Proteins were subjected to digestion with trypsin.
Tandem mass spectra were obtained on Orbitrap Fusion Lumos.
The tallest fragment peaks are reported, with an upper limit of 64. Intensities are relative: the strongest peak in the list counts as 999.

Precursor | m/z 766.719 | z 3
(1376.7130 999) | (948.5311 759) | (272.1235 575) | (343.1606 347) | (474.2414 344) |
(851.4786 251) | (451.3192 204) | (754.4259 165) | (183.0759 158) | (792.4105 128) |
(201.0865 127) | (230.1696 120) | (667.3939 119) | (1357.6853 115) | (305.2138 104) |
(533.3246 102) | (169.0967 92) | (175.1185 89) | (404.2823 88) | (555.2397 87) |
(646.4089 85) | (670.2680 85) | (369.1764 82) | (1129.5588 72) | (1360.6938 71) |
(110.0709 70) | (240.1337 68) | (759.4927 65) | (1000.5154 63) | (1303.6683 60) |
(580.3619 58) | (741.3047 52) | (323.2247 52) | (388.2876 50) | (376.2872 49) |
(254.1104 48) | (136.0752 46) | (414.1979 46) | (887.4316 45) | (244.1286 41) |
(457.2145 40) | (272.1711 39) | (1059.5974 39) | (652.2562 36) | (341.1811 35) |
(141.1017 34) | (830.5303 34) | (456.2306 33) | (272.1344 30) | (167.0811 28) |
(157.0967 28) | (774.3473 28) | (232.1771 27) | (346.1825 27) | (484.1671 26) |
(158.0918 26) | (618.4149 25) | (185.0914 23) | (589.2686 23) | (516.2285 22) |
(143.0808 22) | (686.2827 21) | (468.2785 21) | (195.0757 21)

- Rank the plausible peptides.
  [+42.0106]-SAAAAPAAEGEDAPVPPSSEK[+304.2071]
Match confidence: confident

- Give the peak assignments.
  141.1017 AP-CO internal
143.0808 AA internal
157.0967 PS-CO internal
167.0811 PS-H2O internal
169.0967 AP internal
183.0759 b2-H2O
185.0914 PS internal
201.0865 b2
240.1337 AAP internal
244.1286 a3
254.1104 b3-H2O
272.1235 b3
305.2138 tag ion
343.1606 b4
369.1764 PAAE internal
414.1979 b5
451.3192 y1
555.2397 PAAEGE internal
580.3619 y2
667.3939 y3
754.4259 y4
851.4786 y5
948.5311 y6
Probably co-isolated: [+304.2071]-VEIIANDQGNR (2+, m/z 766.92): y1 175.1185, y3 346.1825, y4 474.2414, b2 533.3246, y5 589.2686, b3 646.4089, b4 759.4927, y7 774.3473, b5 830.5303, y8 887.4316, y9 1000.5154, b7 1059.5974, y10 1129.5588